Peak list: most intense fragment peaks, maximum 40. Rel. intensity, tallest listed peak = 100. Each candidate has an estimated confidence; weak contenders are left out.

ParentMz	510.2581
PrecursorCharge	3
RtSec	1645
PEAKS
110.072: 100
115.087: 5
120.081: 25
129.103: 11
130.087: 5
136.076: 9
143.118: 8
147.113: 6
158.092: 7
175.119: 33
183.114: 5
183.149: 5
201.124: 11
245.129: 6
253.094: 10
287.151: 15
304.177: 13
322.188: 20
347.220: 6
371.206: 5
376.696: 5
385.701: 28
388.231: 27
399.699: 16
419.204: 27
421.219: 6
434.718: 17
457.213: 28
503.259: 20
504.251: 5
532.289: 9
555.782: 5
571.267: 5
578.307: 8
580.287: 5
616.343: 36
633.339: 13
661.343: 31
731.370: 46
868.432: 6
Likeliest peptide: FRN[Deamidated]LEHDLDNVR
Match confidence: firm
PTMs: deamidation on N3; Chemical formula: C65H101N21O22; Calculated mass: 1527.7430 Da; Mass error: +6.2 ppm; Backbone bonds with an ion: 9 of 11; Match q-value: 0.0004; Neutral mass: 1527.752 Da
Ions assigned:
- 175.119: y1
- 388.231: y3
- 503.259: y4
- 616.343: y5
- 731.370: y6
- 868.432: y7
- 434.718: y7 2+
- 555.782: y9 2+
- 304.177: b2
- 419.204: b3
- 532.289: b4
- 399.699: b6 2+
- 457.213: b7 2+
- 571.267: b9 2+
- 158.092: y1-NH3
- 371.206: y3-NH3
- 287.151: b2-NH3
- 504.251: prec-H2O 3+
- 253.094: int HD
- 110.072: H immonium
- 120.081: F immonium

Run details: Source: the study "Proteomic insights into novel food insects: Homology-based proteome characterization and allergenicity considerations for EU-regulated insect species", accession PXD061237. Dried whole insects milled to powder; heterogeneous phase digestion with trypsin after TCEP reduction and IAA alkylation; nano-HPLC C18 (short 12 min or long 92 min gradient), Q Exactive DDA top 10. Sample details: material: dried whole insect powder. enzyme=trypsin. The measurements were made on Q Exactive HF.